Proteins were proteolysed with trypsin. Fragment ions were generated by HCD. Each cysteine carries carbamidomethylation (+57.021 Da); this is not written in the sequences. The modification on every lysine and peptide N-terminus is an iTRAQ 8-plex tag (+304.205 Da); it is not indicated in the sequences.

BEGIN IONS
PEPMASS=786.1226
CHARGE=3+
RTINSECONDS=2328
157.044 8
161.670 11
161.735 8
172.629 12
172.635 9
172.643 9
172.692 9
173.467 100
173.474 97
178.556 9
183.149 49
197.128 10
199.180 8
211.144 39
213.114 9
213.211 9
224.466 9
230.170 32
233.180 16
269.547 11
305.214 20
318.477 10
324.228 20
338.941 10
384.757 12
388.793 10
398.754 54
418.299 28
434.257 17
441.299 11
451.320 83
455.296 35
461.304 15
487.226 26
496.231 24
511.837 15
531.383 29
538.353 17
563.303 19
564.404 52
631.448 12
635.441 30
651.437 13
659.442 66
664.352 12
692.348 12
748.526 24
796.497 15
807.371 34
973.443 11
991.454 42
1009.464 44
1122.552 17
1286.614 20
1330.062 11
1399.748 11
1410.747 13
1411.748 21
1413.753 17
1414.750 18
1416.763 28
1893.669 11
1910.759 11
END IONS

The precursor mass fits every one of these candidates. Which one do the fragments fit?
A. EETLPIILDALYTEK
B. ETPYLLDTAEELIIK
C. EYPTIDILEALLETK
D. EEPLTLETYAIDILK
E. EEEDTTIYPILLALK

Selected: E, EEEDTTIYPILLALK. Ion matches (b and y): 5 for A, 3 for B, 2 for C, 4 for D and 10 for E.

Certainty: confident
Labelled peaks:
- 451.320: y1
- 564.404: y2
- 635.441: y3
- 748.526: y4
- 434.257: b1
- 563.303: b2
- 692.348: b3
- 807.371: b4
- 1009.464: b6
- 1122.552: b7
- 991.454: b6-18
- 664.352: a3
- 324.228: PIL internal
- 305.214: cleaved tag